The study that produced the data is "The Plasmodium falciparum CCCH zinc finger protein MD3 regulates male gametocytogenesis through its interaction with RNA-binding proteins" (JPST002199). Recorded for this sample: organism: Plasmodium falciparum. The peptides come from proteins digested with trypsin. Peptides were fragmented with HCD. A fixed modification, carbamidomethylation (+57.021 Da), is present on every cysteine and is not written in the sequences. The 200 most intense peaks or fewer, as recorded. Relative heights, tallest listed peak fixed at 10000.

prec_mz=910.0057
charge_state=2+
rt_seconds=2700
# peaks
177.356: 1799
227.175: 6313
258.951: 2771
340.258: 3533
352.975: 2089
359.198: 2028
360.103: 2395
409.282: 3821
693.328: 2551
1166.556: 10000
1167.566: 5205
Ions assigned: 693.328 (y6), 1166.556 (y11), 227.175 (b2), 340.258 (b3), 1167.566 (y11 isotope)
Matches:
* ILLISLPGAFTPTCSTK (0.90)
Mods: only the fixed ones
Molecular formula: C83H139N19O24S
Precursor mass error: +0.4 ppm
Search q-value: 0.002
Residues whose order the peaks leave open: I4-L6, P7-T11, P12-K17